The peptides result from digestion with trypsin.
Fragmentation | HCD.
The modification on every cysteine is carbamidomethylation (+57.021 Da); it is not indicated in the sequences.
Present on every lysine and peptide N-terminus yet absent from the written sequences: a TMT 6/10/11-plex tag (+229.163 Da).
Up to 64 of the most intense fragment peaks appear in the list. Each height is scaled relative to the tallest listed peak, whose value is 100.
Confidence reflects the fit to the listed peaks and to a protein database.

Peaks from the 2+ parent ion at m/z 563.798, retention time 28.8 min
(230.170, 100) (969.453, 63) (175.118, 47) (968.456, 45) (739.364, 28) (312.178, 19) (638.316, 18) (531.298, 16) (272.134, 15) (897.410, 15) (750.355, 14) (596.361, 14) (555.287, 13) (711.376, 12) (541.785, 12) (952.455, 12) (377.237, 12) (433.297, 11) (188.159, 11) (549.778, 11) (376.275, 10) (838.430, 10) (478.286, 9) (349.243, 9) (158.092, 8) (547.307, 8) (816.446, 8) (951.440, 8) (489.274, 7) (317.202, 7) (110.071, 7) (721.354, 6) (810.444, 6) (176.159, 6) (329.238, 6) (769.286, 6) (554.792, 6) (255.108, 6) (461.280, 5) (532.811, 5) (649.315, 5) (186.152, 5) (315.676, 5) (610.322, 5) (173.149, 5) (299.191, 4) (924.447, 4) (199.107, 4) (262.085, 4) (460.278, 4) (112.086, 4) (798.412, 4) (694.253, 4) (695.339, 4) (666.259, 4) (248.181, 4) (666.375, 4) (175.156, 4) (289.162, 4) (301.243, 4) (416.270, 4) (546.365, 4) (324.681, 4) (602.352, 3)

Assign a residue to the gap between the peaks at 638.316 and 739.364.
The interval measures 101.048 and matches threonine (T), residue mass 101.048.

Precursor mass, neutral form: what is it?
Computed: 1125.581 Da. Method: (m/z − 1.00728) × 2.

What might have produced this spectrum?
FTCTVNR (0.99)

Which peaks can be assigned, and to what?
175.118 y1 | 289.162 y2 | 489.274 y4 | 649.315 y5 | 750.355 y6 | 377.237 b1 | 478.286 b2 | 638.316 b3 | 739.364 b4 | 838.430 b5 | 158.092 y1-NH3 | 272.134 y2-NH3 | 460.278 b2-H2O | 721.354 b4-H2O | 349.243 a1 | 610.322 a3 | 554.792 precursor-H2O(2+) | 555.287 precursor-NH3(2+) | 112.086 immonium R-NH3 | 230.170 intact tag